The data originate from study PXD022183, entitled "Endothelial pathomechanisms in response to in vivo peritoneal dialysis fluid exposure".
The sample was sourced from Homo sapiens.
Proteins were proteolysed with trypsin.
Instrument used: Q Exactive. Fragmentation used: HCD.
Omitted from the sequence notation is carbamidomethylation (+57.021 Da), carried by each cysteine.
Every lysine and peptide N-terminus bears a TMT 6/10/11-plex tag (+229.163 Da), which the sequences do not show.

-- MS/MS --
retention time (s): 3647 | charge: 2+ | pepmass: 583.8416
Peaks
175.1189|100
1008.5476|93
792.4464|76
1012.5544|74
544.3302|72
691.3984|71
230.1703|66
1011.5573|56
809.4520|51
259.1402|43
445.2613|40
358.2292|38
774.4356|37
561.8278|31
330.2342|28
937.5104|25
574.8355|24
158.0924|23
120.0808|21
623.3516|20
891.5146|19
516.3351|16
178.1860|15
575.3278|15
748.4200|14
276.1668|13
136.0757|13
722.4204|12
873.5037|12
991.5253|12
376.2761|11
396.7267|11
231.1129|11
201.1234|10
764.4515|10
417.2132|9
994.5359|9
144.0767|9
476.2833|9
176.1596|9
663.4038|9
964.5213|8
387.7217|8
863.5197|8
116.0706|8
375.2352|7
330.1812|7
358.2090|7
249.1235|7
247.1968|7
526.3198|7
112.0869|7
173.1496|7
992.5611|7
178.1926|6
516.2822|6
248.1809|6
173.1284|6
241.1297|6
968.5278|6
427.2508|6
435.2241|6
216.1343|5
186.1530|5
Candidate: QSVFTVTR
Confidence: 99%
Modifications: only the fixed ones
Chemical formula: C49[13C]4H88N13[15N]O15
Precursor error: +2.4 ppm
Intensity explained: 66%
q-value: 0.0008
Source protein: Complement C1q subcomponent subunit C (C1QC, P02747)
Protein positions: 119-126
Precursor neutral mass: 1165.669 Da
Interpreted peaks: 175.1189 [y1]; 792.4464 [b5]; 544.3302 [b3]; 691.3984 [b4]; 230.1703 [whole tag]; 809.4520 [y7]; 259.1402 [y2-NH3]; 445.2613 [b2]; 358.2292 [b1]; 774.4356 [b5-H2O]; 330.2342 [a1]; 574.8355 [prec-H2O++]; 158.0924 [y1-NH3]; 120.0808 [immonium F]; 623.3516 [y5]; 891.5146 [b6]; 516.3351 [a3]; 575.3278 [prec-NH3++]; 276.1668 [y2]; 722.4204 [y6]; 873.5037 [b6-H2O]; 231.1129 [FT-H2O internal]; 201.1234 [TV internal]; 764.4515 [a5]; 476.2833 [y4]; 663.4038 [a4]; 863.5197 [a6]; 375.2352 [y3]; 358.2090 [y3-NH3]; 249.1235 [FT internal]; 526.3198 [b3-H2O]; 112.0869 [immonium R-NH3]; 992.5611 [b7]; 173.1284 [TV-CO internal]; 427.2508 [b2-H2O]; 435.2241 [SVFT internal]